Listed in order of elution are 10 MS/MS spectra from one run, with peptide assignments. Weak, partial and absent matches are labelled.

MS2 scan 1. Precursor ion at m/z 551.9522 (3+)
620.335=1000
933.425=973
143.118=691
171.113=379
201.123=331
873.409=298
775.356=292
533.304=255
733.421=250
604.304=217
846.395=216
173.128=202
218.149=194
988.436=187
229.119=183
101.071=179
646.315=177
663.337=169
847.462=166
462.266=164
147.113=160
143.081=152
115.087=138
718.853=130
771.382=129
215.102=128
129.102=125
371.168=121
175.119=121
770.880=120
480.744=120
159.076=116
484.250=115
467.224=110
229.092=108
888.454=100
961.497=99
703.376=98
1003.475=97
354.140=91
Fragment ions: 201.123 [b2]; 604.304 [y11-NH3^2+]; 173.128 [a2]; 218.149 [y2]; 101.071 [Imm-Q]; 663.337 [y12^2+]; 147.113 [y1]; 718.853 [b13^2+]; 771.382 [y14^2+ 13C]; 129.102 [y1-H2O]; 770.880 [y14^2+]
Candidates, best first: {"LSQTEEQAHEALVAK": 0.90}
Mods: none
Error: -1.3 ppm
Stretches of unproven order: T4-V13
Further peaks fit a co-eluting peptide: AANNLSASSLR (2+), giving 143.081 [b2]; 175.119 [y1]; 371.168 [b4]; 462.266 [y4]; 484.250 [b5]; 533.304 [y5]; 620.335 [y6]; 733.421 [y7]; 847.462 [y8]

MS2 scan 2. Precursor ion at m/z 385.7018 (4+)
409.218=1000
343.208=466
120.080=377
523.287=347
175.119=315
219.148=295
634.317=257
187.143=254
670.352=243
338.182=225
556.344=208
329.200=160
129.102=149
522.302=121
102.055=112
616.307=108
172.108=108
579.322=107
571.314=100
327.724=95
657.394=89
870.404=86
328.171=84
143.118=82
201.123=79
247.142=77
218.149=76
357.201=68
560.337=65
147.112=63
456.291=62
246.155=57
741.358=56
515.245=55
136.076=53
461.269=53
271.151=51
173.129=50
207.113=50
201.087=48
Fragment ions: 343.208 [y3]; 175.119 [y1]; 102.055 [Imm-E]; 172.108 [y3^2+]; 571.314 [y5]; 870.404 [b9]; 328.171 [b3]; 456.291 [y4]; 246.155 [y2]; 741.358 [b8]
Candidates, best first: {"GRNPSTGAEVDIPAR": 0.99}
Mods: none
Error: -1.3 ppm
Stretches of unproven order: G1-N3, P4-A8
Further peaks fit a co-eluting peptide: FKAETGIAYR (3+), giving 338.182 [y2]; 409.218 [y3]; 522.302 [y4]; 579.322 [y5]; 634.317 [b6]

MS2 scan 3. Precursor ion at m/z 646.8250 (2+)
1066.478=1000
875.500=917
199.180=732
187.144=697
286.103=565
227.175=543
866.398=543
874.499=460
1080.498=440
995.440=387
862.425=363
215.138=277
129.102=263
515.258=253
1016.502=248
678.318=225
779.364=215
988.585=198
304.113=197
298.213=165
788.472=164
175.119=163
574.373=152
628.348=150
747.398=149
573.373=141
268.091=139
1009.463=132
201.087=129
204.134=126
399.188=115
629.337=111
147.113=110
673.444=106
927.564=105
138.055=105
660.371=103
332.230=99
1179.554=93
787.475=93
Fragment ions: 1066.478 [y10]; 199.180 [a2]; 227.175 [b2]; 866.398 [y8]; 995.440 [y9]; 515.258 [y5]; 678.318 [y6]; 779.364 [y7]; 298.213 [b3]; 175.119 [y1]; 1179.554 [y11]
Candidates, best first: {"LLAESTYGGPER": 0.99}
Mods: none
Error: -4.2 ppm
Stretches of unproven order: G8-E11
Further peaks fit a co-eluting peptide: DSTISDVAGLKGK (2+), giving 147.113 [y1]; 204.134 [y2]; 304.113 [b3]; 332.230 [y3]; 573.373 [y6]; 874.499 [y9]

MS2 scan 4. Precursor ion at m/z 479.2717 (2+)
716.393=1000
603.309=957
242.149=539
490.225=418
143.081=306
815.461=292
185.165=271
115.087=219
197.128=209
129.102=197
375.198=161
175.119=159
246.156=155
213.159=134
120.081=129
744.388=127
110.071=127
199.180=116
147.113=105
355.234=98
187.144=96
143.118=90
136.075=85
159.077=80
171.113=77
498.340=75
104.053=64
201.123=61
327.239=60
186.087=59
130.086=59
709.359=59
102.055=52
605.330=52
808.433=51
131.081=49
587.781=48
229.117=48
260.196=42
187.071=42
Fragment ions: 716.393 [y6]; 603.309 [y5]; 242.149 [b3]; 490.225 [y4]; 143.081 [b2]; 815.461 [y7]; 185.165 [int. VL-CO]; 115.087 [a2]; 375.198 [y3]; 175.119 [y1]; 246.156 [y2]; 213.159 [int. VL]; 355.234 [b4]; 143.118 [int. AV-CO]; 171.113 [int. AV]; 201.123 [int. ID-CO]; 327.239 [a4]; 102.055 [Imm-E]; 229.117 [int. ID]
Candidates, best first: {"AAVLIDEAR": 0.99}
Mods: none
Error: -0.3 ppm
Stretches of unproven order: none

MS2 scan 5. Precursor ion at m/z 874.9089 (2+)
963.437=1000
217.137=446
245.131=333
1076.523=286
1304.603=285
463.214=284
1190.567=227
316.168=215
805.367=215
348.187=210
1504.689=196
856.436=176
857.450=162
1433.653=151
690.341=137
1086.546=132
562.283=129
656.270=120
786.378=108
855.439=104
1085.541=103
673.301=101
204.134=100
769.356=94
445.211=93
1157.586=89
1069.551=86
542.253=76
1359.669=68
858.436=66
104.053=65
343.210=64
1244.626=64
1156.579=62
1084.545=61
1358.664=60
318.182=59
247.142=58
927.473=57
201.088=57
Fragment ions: 963.437 [y10]; 217.137 [a2]; 245.131 [b2]; 1076.523 [y11]; 1304.603 [y13]; 463.214 [y5]; 1190.567 [y12]; 316.168 [b3]; 805.367 [y8]; 348.187 [y4]; 1504.689 [y15]; 1433.653 [y14]; 690.341 [y7]; 562.283 [y6]; 656.270 [b6-NH3]; 786.378 [b7]; 673.301 [b6]; 204.134 [y2]; 769.356 [b7-NH3]; 445.211 [b4]; 104.053 [Imm-M]; 201.088 [int. AE]
Candidates, best first: {"MLAENNLSADQVDGSGK": 0.99}
Mods: none
Error: -0.8 ppm
Stretches of unproven order: M1-L2, S8-A9, G14-S15, G16-K17

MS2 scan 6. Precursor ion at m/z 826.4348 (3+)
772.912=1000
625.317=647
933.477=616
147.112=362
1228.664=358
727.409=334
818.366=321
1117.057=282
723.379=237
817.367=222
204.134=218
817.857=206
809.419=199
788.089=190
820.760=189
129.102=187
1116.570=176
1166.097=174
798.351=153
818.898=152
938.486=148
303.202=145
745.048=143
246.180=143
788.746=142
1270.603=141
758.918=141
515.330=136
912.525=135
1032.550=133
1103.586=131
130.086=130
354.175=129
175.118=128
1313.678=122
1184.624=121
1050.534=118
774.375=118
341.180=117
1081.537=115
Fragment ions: 772.912 [b14^2+]; 625.317 [b11^2+]; 933.477 [y9]; 147.112 [y1]; 1228.664 [y12]; 723.379 [b13^2+]; 788.089 [y22^3+]; 820.760 [prec-NH3^3+]; 129.102 [y1-H2O]; 1116.570 [b21^2+]; 1166.097 [b22^2+]; 938.486 [b17^2+]; 246.180 [y2]; 1032.550 [y10]; 1103.586 [y21^2+]; 130.086 [y1-NH3]
Candidates, best first: {"DRPRPLENAAEPVVPYANGNAVK": 0.90}
Mods: none
Error: +0.1 ppm
Stretches of unproven order: P3-E11, P12-V13, P15-A17, N18-A21

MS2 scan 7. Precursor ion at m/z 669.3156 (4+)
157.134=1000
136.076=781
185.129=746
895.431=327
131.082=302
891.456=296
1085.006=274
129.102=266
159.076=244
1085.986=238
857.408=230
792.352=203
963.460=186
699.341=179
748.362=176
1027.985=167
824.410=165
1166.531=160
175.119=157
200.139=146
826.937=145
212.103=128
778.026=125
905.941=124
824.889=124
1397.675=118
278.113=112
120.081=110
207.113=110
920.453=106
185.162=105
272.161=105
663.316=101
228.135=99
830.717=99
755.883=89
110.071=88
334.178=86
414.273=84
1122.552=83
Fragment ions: 157.134 [a2]; 136.076 [Imm-Y]; 185.129 [b2]; 131.082 [int. AS-CO]; 1085.006 [y17^2+]; 159.076 [int. AS]; 792.352 [y6]; 963.460 [y15^2+]; 699.341 [y11^2+]; 1027.985 [y16^2+]; 824.410 [y13^2+]; 1166.531 [y18^2+]; 175.119 [y1]; 778.026 [y18^3+]; 905.941 [y14^2+]; 1397.675 [y11]; 278.113 [int. YN]; 120.081 [Imm-F]; 920.453 [y7]; 272.161 [b3]; 663.316 [y5]; 830.717 [y20^3+]; 755.883 [y12^2+]; 110.071 [Imm-H]; 1122.552 [y9]
Candidates, best first: {"LASAYNEDYHIFQTTKEEEVMR": 0.99}
Mods: none
Error: -1.8 ppm
Stretches of unproven order: L1-A2, F12-Q13, E18-M21

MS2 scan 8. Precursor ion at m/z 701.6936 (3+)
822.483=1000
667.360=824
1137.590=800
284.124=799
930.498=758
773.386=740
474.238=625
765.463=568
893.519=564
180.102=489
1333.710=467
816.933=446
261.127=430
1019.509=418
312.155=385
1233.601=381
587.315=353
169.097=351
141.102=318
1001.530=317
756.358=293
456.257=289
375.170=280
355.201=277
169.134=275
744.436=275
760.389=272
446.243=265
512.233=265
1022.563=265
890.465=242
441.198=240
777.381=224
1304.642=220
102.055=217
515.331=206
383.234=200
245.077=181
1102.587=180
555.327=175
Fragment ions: 284.124 [b3-H2O]; 930.498 [y8]; 587.315 [y11^2+]; 1001.530 [y9]; 744.436 [y6]; 102.055 [Imm-E]; 515.331 [y4]; 1102.587 [y10]
Candidates, best first: {"DSVTQATGVAATAGETQVQLR": 0.90}
Mods: none
Error: -0.7 ppm
Stretches of unproven order: D1-A10, G14-E15, T16-Q17, V18-R21

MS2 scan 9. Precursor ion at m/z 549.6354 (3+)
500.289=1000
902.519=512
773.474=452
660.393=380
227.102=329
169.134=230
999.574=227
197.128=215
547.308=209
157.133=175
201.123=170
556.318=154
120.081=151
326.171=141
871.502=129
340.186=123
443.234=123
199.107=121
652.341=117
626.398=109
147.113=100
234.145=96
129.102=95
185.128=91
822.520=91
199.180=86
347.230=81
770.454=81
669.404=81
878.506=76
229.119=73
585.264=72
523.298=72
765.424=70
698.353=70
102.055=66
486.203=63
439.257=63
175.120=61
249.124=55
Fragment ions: 157.133 [a2]; 652.341 [y5]; 185.128 [b2]; 878.506 [y7]; 523.298 [y4]; 765.424 [y6]; 102.055 [Imm-E]; 175.120 [y1]
Candidates, best first: {"LAPC(+57.02)DLVLIEGYKR": 0.90}
Mods: carbamidomethylation on C4
Error: -1.1 ppm
Stretches of unproven order: L1-A2, P3-V7, G11-K13
Further peaks fit a co-eluting peptide: VPEIIAELSK (2+), giving 147.113 [y1]; 197.128 [b2]; 234.145 [y2]; 326.171 [b3]; 347.230 [y3]; 439.257 [b4]; 547.308 [y5]; 660.393 [y6]; 773.474 [y7]; 902.519 [y8]; 999.574 [y9]

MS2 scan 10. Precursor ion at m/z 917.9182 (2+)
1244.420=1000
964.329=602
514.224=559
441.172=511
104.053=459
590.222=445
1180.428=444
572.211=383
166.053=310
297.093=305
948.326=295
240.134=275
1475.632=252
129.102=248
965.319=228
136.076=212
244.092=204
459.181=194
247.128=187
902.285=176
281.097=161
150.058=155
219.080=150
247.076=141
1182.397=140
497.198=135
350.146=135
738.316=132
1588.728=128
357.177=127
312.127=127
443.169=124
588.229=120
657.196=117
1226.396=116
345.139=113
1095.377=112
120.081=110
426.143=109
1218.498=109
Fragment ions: 240.134 [b2-H2O]; 1475.632 [b12]; 136.076 [Imm-Y]; 247.128 [y2]; 738.316 [b12^2+]; 1588.728 [b13]; 120.081 [Imm-F]
Candidates, best first: {"EKPDFSTYYTNELLD": 0.60}
Further peaks fit a co-eluting peptide: ESAGGGMPGGMGGMGGMDMM(+15.99) (2+), giving 166.053 [y1]; 297.093 [y2]; 345.139 [b4]; 459.181 [b6]; 590.222 [b7]; 902.285 [y9]; 1244.420 [y13]

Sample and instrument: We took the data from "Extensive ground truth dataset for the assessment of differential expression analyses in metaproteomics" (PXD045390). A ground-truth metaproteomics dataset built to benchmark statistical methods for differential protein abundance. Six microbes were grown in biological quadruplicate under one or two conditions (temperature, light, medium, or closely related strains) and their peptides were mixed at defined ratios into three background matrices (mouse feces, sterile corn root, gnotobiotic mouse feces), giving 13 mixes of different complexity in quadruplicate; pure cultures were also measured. The proteins were cleaved with trypsin. These are HCD spectra acquired on Orbitrap Exploris 480.